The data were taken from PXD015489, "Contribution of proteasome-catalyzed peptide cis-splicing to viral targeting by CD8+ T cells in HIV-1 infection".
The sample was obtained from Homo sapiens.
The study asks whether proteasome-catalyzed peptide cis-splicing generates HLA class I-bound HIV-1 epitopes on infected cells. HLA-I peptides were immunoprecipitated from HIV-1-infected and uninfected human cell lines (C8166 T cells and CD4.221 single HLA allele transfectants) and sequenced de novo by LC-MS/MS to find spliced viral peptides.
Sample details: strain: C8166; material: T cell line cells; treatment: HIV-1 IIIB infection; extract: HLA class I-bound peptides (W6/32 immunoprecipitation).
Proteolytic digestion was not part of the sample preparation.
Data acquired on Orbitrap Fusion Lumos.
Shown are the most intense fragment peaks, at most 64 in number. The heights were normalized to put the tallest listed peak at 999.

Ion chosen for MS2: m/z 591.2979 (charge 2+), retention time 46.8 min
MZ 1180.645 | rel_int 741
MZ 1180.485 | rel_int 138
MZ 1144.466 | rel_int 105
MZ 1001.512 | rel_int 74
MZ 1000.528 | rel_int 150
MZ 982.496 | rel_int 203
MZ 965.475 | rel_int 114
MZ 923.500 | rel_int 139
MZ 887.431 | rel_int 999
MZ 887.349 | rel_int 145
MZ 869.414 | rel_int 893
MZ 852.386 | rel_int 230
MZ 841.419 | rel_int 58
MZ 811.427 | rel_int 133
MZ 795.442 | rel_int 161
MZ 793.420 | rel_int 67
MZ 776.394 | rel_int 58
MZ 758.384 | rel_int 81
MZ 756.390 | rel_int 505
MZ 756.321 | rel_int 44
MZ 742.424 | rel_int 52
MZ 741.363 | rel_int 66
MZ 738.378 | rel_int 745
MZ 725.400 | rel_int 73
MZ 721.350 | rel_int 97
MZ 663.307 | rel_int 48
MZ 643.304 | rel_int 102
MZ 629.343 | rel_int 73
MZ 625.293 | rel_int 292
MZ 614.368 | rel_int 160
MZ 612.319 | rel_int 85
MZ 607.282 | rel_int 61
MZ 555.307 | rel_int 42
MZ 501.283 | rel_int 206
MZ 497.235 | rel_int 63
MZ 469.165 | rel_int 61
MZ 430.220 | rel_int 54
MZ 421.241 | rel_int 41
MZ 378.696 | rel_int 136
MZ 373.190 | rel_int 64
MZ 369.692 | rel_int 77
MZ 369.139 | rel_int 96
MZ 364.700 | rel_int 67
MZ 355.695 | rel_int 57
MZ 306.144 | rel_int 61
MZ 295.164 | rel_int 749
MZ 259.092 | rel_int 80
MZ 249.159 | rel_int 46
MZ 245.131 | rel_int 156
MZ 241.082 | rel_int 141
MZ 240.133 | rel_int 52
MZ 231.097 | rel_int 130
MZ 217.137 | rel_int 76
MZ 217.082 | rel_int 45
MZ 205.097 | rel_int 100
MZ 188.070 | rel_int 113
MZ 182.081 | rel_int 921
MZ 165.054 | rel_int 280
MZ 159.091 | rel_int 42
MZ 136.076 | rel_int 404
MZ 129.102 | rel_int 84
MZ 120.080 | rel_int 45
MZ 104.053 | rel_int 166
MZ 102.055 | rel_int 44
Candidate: EEQKQLMLY, confident
Explained intensity: 65%
Bond coverage: 6 of 8
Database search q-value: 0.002
Protein match: Cilia- and flagella-associated protein 298 (CFAP298, P57076)
Residues: 237-245
Organism: Homo sapiens
Order not shown by the fragments: K4-Q5
What each peak is: a1 102.06 | imm M 104.05 | imm Y 136.08 | y1 182.08 | internal LM-CO 217.14 | a2 231.10 | b2-H2O 241.08 | internal LM 245.13 | b2 259.09 | y2 295.16 | b3-H2O 369.14 | b6-H2O++ 369.69 | internal QLM 373.19 | b6++ 378.70 | b4-H2O 497.24 | internal KQLM 501.28 | b5-H2O 625.29 | b5 643.30 | b6-H2O 738.38 | b6 756.39 | y6 795.44 | b7-H2O 869.41 | b7 887.43 | y7 923.50 | b8-H2O 982.50